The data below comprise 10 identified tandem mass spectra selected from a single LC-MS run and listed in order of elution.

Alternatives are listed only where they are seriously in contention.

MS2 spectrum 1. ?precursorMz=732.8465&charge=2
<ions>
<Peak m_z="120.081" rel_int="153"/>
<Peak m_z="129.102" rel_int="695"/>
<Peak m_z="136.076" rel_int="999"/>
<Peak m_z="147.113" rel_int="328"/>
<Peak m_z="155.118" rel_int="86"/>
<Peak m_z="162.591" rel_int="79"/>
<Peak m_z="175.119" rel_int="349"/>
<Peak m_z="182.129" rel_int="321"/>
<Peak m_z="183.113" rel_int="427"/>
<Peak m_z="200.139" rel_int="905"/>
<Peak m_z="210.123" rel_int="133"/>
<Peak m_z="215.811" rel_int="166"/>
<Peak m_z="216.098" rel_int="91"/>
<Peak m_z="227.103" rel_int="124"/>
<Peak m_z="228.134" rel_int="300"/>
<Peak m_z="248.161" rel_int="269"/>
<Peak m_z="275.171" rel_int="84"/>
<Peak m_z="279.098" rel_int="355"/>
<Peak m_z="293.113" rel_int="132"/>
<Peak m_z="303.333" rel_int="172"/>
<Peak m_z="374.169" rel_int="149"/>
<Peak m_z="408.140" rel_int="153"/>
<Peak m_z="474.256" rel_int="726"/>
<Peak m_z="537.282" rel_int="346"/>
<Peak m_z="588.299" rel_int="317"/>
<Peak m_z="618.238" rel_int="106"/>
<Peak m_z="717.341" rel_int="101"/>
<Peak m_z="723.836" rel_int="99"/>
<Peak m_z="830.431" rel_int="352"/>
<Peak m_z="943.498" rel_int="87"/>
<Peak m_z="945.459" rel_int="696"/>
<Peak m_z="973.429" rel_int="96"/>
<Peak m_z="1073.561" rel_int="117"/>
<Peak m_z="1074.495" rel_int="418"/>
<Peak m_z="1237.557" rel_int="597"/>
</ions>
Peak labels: imm. Y = 136.076; a(2)+ = 200.139; y(4)+ = 474.256; y(8)+ = 945.459; y(1)-H2O+ = 129.102; y(10)+ = 1237.557; y(9)+ = 1074.495; y(7)+ = 830.431; y(1)+ = 147.113; y(5)+ = 588.299; b(2)+ = 228.134; y(2)+ = 248.161; YED internal = 408.140; b(3)-NH3+ = 374.169; b(2)-H2O+ = 210.123; YE internal = 293.113; PE internal = 227.103; b(5)-NH3+ = 618.238; y(6)+ = 717.341; p-H2O++ = 723.836; b(8)-H2O+ = 973.429
Proposed sequence: QVYEDLENPETK, probability 0.99
Formula: C63H97N15O25
Stretches of unproven order: Q1-V2, P9-E10

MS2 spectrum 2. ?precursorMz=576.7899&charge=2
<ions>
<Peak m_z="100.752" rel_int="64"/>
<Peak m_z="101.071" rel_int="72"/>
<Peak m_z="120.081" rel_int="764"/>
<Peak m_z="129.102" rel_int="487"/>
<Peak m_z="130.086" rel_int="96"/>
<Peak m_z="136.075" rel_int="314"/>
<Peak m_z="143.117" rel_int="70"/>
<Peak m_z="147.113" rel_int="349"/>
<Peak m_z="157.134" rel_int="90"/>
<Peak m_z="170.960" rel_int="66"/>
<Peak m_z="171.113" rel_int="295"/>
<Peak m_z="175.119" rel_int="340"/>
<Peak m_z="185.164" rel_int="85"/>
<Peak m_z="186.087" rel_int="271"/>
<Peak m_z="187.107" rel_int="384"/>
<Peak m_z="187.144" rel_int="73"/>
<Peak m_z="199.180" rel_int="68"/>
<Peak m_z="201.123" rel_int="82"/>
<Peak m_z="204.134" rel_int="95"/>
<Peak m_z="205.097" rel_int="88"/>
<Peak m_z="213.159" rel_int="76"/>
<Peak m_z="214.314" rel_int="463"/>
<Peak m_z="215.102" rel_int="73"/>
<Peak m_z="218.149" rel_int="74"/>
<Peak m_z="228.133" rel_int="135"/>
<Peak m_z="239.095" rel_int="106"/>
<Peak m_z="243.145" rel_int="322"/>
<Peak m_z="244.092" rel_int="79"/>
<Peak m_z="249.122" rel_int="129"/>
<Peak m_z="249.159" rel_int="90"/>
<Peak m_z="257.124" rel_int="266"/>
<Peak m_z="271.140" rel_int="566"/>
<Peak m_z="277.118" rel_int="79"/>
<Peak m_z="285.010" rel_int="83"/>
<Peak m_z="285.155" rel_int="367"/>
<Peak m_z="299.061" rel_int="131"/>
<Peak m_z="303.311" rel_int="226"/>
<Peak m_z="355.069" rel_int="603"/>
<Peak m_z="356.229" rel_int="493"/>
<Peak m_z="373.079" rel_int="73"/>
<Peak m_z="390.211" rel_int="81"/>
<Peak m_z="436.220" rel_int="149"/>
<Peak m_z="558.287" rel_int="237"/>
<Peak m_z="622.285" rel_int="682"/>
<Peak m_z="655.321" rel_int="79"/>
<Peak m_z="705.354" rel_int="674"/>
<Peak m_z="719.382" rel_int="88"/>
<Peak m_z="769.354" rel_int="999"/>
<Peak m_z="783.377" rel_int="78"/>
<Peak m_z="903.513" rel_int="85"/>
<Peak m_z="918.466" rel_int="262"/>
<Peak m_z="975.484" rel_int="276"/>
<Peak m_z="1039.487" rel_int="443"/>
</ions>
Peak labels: y(7)+ = 769.354; imm. F = 120.081; y(6)+ = 622.285; y(7)-CH4SO+ = 705.354; GGGV internal = 271.140; y(1)-H2O+ = 129.102; y(11)+ = 1039.487; b(4)+ = 285.155; y(1)+ = 147.113; b(2)+ = 171.113; y(11)-CH4SO+ = 975.484; y(10)-CH4SO+ = 918.466; y(6)-CH4SO+ = 558.287; y(4)+ = 436.220; b(3)+ = 228.133; y(1)-NH3+ = 130.086; y(2)-NH3+ = 201.123; y(2)+ = 218.149; a(2)+ = 143.117
Proposed sequence: LGGGVFGEAM(ox)AK, probability 0.99
Formula: C50H81N13O16S
Stretches of unproven order: G7-E8, A9-M10

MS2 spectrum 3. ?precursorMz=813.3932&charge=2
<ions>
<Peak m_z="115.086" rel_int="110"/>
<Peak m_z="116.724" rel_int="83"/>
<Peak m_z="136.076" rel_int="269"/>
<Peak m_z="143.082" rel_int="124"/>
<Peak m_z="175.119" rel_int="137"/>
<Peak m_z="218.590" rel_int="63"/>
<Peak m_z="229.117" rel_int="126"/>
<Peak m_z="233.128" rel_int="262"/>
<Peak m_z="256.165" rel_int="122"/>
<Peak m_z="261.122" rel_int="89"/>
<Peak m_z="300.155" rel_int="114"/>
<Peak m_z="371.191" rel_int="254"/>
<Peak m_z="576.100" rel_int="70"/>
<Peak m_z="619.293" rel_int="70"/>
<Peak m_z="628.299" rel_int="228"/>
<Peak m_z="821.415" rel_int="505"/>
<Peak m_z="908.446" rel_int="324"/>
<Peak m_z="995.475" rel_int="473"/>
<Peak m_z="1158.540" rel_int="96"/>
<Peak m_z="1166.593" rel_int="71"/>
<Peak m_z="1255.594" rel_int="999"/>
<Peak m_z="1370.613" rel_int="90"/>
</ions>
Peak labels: y(11)+ = 1255.594; y(7)+ = 821.415; y(9)+ = 995.475; y(8)+ = 908.446; imm. Y = 136.076; PY-CO internal = 233.128; b(4)+ = 371.191; y(11)++ = 628.299; y(1)+ = 175.119; LD internal = 229.117; b(2)+ = 143.082; b(3)+ = 256.165; ALD internal = 300.155; a(2)+ = 115.086; y(10)+ = 1158.540; y(12)+ = 1370.613; PY internal = 261.122; y(11)-H2O++ = 619.293
Proposed sequence: AALDPYSSPTGEVYR, probability 0.99
Formula: C72H108N18O25
Stretches of unproven order: P9-Y14

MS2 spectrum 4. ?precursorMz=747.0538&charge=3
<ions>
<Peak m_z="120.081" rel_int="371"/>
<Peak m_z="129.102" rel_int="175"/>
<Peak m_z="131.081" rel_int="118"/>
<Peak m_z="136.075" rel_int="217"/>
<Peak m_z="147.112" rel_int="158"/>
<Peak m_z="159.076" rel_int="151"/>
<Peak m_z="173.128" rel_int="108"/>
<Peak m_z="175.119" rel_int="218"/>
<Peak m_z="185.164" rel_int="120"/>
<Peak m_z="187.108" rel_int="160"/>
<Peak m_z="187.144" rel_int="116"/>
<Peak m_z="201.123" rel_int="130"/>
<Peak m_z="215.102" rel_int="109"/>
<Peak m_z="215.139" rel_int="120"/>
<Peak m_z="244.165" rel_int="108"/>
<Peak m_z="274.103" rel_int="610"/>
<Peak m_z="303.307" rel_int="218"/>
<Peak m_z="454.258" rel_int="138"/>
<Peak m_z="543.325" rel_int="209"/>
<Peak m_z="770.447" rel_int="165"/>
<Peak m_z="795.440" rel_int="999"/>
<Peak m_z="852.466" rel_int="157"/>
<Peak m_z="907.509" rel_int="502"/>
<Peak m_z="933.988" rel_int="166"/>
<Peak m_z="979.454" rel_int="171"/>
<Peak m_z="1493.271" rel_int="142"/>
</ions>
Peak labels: y(15)++ = 795.440; b(3)+ = 274.103; y(8)+ = 907.509; y(1)+ = 175.119; imm. Y = 136.075; y(5)+ = 543.325; y(17)++ = 933.988; y(7)+ = 770.447; DV-CO internal = 187.108; y(16)++ = 852.466; b(2)+ = 159.076; y(8)++ = 454.258; a(2)+ = 131.081; DV internal = 215.102
Proposed sequence: SADVYNPSTGQVIHQVPLASR, probability 0.90
Formula: C97H155N29O32
Stretches of unproven order: S1-A2, P7-I13, Q15-V16, P17-S20

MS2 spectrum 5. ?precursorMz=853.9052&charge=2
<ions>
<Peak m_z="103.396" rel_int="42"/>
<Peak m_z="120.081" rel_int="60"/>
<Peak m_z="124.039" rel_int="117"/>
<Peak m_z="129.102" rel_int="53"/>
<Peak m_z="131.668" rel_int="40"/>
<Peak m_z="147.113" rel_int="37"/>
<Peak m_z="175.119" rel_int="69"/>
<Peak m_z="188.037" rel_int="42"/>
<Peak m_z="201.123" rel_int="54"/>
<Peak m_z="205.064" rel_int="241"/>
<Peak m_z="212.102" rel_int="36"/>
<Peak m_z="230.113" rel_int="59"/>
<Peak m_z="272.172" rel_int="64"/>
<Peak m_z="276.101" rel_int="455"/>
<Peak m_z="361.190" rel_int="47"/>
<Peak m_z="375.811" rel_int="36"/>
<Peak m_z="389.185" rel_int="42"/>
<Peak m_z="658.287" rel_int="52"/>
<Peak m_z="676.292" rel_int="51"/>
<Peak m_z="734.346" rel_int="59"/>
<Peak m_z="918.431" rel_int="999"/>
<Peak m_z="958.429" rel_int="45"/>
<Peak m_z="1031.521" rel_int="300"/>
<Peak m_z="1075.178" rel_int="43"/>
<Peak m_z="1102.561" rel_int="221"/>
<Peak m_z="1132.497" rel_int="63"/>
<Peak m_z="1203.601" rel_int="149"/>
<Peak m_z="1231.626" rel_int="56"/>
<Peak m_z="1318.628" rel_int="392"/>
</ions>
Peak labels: y(8)+ = 918.431; b(3)+ = 276.101; y(12)+ = 1318.628; y(9)+ = 1031.521; b(2)+ = 205.064; y(10)+ = 1102.561; y(11)+ = 1203.601; y(1)+ = 175.119; y(2)+ = 272.172; imm. F = 120.081; y(6)+ = 734.346; b(7)-H2O+ = 658.287; b(7)+ = 676.292; a(4)+ = 361.190; b(4)+ = 389.185; b(3)-CH4SO+ = 212.102
Proposed sequence: GM(ox)AIDTALPSGEEFPR, probability 0.99
Formula: C73H115N19O26S
Stretches of unproven order: G1-M2, P9-S10, G11-F14

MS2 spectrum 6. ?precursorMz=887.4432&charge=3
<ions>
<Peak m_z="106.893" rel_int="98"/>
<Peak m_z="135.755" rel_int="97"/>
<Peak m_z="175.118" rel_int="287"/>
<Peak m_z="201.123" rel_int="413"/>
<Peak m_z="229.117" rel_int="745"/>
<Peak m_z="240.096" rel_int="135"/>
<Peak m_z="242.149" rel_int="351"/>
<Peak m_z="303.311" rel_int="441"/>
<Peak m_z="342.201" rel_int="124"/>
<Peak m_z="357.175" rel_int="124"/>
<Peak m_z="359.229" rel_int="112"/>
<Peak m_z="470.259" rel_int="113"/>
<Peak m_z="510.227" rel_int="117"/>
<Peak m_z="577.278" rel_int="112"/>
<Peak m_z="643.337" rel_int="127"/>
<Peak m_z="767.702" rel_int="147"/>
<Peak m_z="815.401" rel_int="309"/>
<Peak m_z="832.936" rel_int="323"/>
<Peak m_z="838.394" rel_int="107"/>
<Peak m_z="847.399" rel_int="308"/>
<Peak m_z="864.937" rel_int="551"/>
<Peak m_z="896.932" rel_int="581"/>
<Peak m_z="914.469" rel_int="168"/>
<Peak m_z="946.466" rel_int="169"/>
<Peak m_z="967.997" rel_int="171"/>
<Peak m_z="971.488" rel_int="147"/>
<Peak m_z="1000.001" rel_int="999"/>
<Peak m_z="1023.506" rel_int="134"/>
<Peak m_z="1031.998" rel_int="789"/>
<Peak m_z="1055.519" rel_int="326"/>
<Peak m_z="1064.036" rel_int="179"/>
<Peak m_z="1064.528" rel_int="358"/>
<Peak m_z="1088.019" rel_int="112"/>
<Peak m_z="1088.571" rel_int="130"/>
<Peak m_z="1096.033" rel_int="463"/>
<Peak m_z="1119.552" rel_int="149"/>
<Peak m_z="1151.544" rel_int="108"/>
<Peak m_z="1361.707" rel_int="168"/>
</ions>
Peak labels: y(18)-CH4SO++ = 1000.001; y(18)++ = 1031.998; b(2)+ = 229.117; y(15)++ = 896.932; y(15)-CH4SO++ = 864.937; y(19)++ = 1096.033; a(2)+ = 201.123; y(19)-CH4SO++ isotope = 1064.528; IQ internal = 242.149; y(14)-CH4SO++ = 815.401; y(14)++ = 847.399; y(1)+ = 175.118; y(19)-CH4SO++ = 1064.036; y(16)++ = 946.466; y(16)-CH4SO++ = 914.469; b(20)++ = 1119.552; DIQ internal = 357.175; b(3)+ = 342.201; b(4)+ = 470.259; y(5)+ = 577.278; y(20)-NH3++ = 1151.544; y(14)-H2O++ = 838.394
Proposed sequence: IDIQQGNVVTQDM(ox)IDQLRPGM(ox)TR, probability 0.90
Formula: C109H186N34O39S2
Stretches of unproven order: I1-D2, G6-N7, T10-R18, P19-G20, M21-T22

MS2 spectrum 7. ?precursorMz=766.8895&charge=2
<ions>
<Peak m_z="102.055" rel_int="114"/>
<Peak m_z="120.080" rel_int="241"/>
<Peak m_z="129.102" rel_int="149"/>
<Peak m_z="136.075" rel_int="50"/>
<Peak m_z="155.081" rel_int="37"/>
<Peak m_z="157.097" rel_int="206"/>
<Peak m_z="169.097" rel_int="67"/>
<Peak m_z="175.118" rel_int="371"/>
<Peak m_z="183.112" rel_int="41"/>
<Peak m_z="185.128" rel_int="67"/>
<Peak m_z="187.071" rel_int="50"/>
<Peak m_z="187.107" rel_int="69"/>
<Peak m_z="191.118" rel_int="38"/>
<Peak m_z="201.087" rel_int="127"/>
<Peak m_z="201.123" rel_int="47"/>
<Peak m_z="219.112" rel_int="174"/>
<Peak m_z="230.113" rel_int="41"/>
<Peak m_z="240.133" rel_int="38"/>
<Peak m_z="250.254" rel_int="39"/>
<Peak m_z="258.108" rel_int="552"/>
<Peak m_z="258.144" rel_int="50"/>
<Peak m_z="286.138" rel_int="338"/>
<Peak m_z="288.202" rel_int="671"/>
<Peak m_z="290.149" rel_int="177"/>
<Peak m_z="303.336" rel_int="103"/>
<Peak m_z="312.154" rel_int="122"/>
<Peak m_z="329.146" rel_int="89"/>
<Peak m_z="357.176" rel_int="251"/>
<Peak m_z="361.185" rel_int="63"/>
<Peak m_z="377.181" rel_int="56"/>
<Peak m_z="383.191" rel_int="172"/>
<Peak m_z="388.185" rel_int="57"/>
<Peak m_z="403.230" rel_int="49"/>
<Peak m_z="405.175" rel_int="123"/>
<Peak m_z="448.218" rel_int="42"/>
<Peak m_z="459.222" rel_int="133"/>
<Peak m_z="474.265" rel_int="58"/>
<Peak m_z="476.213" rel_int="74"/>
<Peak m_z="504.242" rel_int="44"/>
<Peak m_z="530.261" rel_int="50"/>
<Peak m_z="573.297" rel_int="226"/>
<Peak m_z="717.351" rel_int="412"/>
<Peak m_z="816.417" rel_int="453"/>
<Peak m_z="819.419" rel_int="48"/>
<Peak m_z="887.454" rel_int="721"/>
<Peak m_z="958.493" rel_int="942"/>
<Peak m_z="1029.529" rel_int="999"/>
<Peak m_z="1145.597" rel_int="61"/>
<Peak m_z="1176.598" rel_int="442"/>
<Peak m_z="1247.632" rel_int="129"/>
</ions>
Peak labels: y(10)+ = 1029.529; y(9)+ = 958.493; y(8)+ = 887.454; y(2)+ = 288.202; GEA internal = 258.108; b(9)+ = 816.417; y(11)+ = 1176.598; b(8)+ = 717.351; y(1)+ = 175.118; b(3)+ = 286.138; b(4)+ = 357.176; imm. F = 120.080; b(2)+ = 157.097; AFA internal = 290.149; AF internal = 219.112; a(2)+ = 129.102; y(12)+ = 1247.632; EA internal = 201.087; GEAF internal = 405.175; imm. E = 102.055; AFAA internal = 361.185; y(4)+ = 474.265; a(3)+ = 258.144; GE internal = 187.071; y(3)+ = 403.230; b(5)+ = 504.242; AF-CO internal = 191.118
Proposed sequence: VGEAFAAAVNEADLR, probability 0.99
Formula: C66H105N19O23
Stretches of unproven order: V1-G2, N10-E11

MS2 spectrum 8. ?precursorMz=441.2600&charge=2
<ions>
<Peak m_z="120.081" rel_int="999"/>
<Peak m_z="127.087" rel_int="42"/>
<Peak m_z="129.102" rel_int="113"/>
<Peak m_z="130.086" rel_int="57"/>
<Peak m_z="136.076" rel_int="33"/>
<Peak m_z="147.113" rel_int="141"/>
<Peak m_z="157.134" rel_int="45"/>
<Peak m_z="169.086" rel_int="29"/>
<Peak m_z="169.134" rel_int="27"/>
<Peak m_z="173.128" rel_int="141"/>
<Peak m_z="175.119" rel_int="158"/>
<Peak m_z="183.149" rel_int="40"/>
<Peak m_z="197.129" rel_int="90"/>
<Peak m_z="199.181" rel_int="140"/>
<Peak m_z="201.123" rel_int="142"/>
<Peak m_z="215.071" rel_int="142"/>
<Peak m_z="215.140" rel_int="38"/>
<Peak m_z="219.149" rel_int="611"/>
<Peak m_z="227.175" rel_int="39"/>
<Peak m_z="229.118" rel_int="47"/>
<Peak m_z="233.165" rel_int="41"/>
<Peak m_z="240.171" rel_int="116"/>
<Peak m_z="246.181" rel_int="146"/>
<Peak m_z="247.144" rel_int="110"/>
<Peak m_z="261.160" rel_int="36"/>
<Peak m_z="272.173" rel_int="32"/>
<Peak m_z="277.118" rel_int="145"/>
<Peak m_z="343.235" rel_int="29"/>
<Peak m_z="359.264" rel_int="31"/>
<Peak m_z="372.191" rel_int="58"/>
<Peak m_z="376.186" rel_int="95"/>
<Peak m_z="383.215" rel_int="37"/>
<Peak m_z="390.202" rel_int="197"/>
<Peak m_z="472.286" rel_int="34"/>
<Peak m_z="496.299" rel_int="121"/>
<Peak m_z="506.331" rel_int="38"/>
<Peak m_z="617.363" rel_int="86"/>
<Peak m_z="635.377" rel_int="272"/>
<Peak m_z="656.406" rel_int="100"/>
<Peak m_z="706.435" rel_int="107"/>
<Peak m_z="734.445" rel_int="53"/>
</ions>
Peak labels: imm. F = 120.081; a(2)+ = 219.149; y(5)+ = 635.377; EFL internal = 390.202; y(2)+ = 246.181; EF internal = 277.118; VE-CO internal = 201.123; y(1)+ = 147.113; y(1)-H2O+ = 129.102; b(2)+ = 247.144; b(3)+ = 376.186; y(5)-H2O+ = 617.363; EFL-H2O internal = 372.191; y(1)-NH3+ = 130.086; y(6)+ = 734.445; VE internal = 229.118; FL-CO internal = 233.165; y(4)+ = 506.331; FL internal = 261.160; y(3)+ = 359.264
Proposed sequence: FVEFLVK, probability 0.99
Formula: C45H68N8O10
Stretches of unproven order: none

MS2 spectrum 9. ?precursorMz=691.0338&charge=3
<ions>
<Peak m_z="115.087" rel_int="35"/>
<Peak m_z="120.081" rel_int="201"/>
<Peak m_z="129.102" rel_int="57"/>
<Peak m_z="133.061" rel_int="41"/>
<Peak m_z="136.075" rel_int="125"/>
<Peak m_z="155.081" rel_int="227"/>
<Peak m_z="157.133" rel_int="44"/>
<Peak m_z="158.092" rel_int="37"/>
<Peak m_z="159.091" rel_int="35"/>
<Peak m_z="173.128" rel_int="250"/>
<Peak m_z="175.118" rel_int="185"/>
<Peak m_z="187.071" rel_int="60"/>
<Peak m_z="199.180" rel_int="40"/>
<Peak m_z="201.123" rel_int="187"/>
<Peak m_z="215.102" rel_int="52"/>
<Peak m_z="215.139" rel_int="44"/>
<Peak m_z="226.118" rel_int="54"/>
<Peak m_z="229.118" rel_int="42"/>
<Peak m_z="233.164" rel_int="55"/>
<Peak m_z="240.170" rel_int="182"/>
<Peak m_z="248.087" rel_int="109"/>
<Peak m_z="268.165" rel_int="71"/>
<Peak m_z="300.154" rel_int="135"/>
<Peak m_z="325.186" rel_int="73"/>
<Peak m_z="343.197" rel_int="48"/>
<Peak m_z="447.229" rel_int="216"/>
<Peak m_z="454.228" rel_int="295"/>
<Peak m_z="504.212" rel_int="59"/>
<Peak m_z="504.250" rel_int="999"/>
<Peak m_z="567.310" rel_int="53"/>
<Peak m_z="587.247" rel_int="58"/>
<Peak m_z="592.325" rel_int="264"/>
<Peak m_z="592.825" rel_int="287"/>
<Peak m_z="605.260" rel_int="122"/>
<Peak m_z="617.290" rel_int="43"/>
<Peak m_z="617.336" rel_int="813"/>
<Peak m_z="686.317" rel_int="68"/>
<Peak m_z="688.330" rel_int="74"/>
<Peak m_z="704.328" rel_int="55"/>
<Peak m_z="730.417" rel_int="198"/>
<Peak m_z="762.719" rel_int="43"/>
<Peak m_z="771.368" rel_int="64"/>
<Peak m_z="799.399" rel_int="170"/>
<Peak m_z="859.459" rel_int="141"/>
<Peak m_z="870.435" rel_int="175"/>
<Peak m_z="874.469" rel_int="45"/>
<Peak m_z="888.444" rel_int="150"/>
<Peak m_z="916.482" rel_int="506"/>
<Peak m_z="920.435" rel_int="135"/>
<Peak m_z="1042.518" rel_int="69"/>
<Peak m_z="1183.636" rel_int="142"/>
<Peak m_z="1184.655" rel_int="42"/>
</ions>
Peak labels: y(5)+ = 504.250; y(6)+ = 617.336; y(9)+ = 916.482; PGIGE internal = 454.228; y(12)++ isotope = 592.825; y(12)++ = 592.325; a(2)+ = 173.128; PG internal = 155.081; y(4)+ = 447.229; y(7)+ = 730.417; b(2)+ = 201.123; y(1)+ = 175.118; b(9)-H2O+ = 870.435; b(8)-H2O+ = 799.399; b(9)+ = 888.444; y(12)+ = 1183.636; y(8)+ = 859.459; IGE internal = 300.154; b(6)+ = 605.260; b(4)-H2O+ = 325.186; PGI internal = 268.165; b(11)+ = 1042.518; b(7)-H2O+ = 686.317; GE internal = 187.071; b(6)-H2O+ = 587.247; b(7)+ = 704.328; APG internal = 226.118; PGIGEI internal = 567.310; DV internal = 215.102; b(4)+ = 343.197; y(1)-NH3+ = 158.092
Proposed sequence: TVAAM(ox)DVLAPGIGEIIGGSQR, probability 0.99
Formula: C88H151N25O30S
Stretches of unproven order: T1-V2, M5-D6, L8-A9, P10-G11, G18-Q20

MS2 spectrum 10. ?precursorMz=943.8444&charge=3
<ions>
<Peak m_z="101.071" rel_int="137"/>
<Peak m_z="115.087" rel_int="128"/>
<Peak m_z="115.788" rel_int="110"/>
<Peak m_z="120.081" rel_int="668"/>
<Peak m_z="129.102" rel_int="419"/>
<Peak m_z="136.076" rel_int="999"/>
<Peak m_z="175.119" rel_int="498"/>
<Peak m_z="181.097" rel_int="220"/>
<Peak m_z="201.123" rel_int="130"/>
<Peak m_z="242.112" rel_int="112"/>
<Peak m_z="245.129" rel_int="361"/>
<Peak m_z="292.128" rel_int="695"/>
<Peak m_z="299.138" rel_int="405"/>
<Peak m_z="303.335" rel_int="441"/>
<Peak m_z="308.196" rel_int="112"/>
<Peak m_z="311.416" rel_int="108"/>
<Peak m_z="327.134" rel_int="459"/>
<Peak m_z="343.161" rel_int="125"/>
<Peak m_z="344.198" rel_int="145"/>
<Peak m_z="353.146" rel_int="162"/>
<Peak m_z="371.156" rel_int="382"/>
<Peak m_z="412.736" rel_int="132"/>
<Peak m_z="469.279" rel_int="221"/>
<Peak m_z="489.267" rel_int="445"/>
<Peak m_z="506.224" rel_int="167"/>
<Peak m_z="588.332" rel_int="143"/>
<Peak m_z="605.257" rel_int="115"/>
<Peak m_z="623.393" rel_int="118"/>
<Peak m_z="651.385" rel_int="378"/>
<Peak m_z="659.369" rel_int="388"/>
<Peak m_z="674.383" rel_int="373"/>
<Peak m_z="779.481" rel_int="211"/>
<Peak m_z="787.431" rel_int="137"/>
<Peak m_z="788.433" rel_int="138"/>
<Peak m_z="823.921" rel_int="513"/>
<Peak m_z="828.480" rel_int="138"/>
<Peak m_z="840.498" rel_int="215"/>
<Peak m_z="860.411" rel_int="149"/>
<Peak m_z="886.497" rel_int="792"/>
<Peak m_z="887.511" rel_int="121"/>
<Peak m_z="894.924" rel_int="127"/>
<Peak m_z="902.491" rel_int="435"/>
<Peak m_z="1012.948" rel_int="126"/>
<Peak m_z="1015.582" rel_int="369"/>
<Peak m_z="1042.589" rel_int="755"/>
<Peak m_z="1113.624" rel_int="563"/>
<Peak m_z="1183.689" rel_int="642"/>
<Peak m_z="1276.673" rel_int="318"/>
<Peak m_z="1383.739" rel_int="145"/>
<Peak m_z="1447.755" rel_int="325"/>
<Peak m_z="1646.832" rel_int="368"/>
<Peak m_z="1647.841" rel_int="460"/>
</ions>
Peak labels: imm. Y = 136.076; y(9)+ = 886.497; y(11)+ = 1042.589; b(2)+ = 292.128; imm. F = 120.081; b(10)+ = 1183.689; y(12)+ = 1113.624; y(17)++ = 823.921; y(17)+ isotope = 1647.841; y(5)+ = 489.267; y(1)-H2O+ = 129.102; y(7)+ = 659.369; PGSE internal = 371.156; PPLPFV internal = 651.385; y(17)+ = 1646.832; PF internal = 245.129; y(13)+ = 1276.673; b(8)++ = 469.279; b(7)+ = 840.498; PFV internal = 344.198; y(6)+ = 588.332; y(8)+ isotope = 788.433; y(8)+ = 787.431; imm. Q = 101.071; VGEG internal = 343.161; PGSEYA internal = 605.257; PGS internal = 242.112; PPL internal = 308.196
Proposed sequence: YQIKPPLPFVPGSEYAGVVQAVGEGVK, probability 0.90
Formula: C133H205N31O37
Stretches of unproven order: Y1-Q2, I3-L7, F9-V10, P11-E14, G17-V18, G23-K27

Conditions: Proteolytic enzyme: trypsin. The instrument used was Q Exactive HF.